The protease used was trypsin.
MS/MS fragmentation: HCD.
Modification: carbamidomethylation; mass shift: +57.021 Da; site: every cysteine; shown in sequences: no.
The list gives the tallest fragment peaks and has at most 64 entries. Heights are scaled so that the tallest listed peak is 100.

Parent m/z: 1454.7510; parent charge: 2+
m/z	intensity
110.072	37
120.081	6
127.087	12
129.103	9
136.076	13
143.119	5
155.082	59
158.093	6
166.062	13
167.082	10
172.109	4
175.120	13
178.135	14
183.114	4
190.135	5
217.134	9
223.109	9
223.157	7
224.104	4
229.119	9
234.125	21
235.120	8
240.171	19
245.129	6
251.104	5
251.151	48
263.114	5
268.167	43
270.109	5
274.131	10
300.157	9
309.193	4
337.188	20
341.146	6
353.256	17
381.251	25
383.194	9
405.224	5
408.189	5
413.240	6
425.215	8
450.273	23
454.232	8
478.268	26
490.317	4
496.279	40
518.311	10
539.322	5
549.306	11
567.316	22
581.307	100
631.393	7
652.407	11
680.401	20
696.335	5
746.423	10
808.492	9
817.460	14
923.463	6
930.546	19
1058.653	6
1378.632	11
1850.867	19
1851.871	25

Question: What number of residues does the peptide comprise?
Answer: The peptide has 25 residues.

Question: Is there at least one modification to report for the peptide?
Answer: None.

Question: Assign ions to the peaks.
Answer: y(1) +R (175.120), y(3) +SY (425.215), y(5) +GV (581.307), y(6) +D (696.335), y(8) +QV (923.463), y(11) +YYE (1378.632), y(15) (1850.867), b(2) +LH (251.151), b(4) +PG (405.224), b(5) +I (518.311), b(6) +I (631.393), b(7) +D (746.423), b(8) +A (817.460), b(9) +I (930.546), y(1)-NH3 (158.093), y(3)-NH3 (408.189), a(2) (223.157), a(5) (490.317), internal-PGI (268.167), internal-IDA (300.157), internal-PGII (381.251), internal-IIDA (413.240), internal-PGIID (496.279), internal-PGIIDA (567.316), H immonium (110.072), F immonium (120.081), Y immonium (136.076), y(15) isotope (1851.871)

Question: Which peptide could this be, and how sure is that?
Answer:
  LHPGIIDAIKPFLDYYEQVDGVSYR (0.99)

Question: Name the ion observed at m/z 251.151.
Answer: Ion b(2) is the peak at m/z 251.151: the first 2 residues (LH), charge 1+.

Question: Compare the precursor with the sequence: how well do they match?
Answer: Theoretical m/z = 1454.7476, thus error = +2.3 ppm.